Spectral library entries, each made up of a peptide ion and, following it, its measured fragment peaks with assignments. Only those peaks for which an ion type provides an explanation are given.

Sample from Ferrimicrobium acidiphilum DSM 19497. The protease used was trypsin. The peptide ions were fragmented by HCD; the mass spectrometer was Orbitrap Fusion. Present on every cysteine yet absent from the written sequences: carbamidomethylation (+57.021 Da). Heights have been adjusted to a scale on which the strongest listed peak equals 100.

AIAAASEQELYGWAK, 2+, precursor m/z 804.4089
-----
(143.081,8) int. AA,
(147.113,7) y1,
(157.134,39) a2,
(185.129,44) b2,
(214.119,12) int. AAA,
(218.150,24) y2,
(256.166,60) b3,
(299.208,12) a4,
(327.203,38) b4,
(370.245,12) a5,
(398.241,17) b5,
(404.230,11) y3,
(461.252,38) y4,
(485.272,5) b6,
(624.315,33) y5,
(703.343,5) y13-H2O++,
(703.843,8) y13-H2O++ isotope,
(712.347,7) y13++,
(712.849,10) y13++ isotope,
(737.399,20) y6,
(866.442,25) y7,
(871.416,9) b9,
(977.474,10) y8-NH3,
(994.498,37) y8,
(1123.542,34) y9,
(1192.564,6) y10-H2O,
(1193.559,8) y10-NH3,
(1210.573,100) y10,
(1264.597,7) y11-NH3,
(1281.610,70) y11,
(1282.613,71) y11 isotope,
(1352.647,35) y12,
(1353.651,39) y12 isotope,
(1423.683,38) y13,
(1424.686,48) y13 isotope
-----
Conf.: near certain